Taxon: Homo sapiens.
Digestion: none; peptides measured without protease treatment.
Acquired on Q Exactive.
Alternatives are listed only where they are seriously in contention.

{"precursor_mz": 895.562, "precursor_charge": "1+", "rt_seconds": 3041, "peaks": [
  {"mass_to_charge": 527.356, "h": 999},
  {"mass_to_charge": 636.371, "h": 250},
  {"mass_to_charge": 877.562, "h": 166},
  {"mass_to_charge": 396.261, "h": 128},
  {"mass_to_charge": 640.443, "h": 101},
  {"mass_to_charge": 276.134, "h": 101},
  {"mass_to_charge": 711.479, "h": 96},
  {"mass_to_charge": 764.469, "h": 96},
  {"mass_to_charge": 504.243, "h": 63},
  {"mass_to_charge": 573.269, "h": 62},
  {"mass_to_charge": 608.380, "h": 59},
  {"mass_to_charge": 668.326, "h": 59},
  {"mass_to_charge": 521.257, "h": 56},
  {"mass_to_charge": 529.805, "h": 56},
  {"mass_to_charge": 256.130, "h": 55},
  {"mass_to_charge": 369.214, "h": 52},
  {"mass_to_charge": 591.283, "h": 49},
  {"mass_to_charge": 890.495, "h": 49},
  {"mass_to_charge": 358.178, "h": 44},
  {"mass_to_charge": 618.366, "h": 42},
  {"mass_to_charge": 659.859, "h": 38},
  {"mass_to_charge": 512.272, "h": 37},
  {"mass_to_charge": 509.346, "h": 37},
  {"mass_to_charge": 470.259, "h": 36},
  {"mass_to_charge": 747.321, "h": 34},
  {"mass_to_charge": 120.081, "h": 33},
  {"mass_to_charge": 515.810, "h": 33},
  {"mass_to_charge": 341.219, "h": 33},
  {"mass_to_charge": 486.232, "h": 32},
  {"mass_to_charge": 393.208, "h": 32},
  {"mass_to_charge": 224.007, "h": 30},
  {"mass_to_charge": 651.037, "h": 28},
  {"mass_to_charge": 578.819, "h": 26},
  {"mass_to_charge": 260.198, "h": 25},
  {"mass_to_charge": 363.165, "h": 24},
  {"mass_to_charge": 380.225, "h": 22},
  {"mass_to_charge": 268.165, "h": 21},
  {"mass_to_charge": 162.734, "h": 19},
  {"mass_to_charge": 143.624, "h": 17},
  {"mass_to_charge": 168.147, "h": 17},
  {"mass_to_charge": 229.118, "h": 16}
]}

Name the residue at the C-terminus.
The residue is leucine or isoleucine (L/I).

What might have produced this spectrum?
SPALPGLKL
Certainty: 99%

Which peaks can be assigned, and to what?
260.198 y2, 527.356 y5, 640.443 y6, 711.479 y7, 256.130 b3, 369.214 b4, 636.371 b7, 764.469 b8, 618.366 b7-18, 341.219 a4, 608.380 a7, 877.562 p-18, 268.165 int(LPG), 396.261 int(PGLK)

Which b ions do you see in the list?
b3, b4, b7 and b8.

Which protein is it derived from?
Tumor necrosis factor receptor superfamily member 13B (TNFRSF13B, O14836), residues 147 to 155.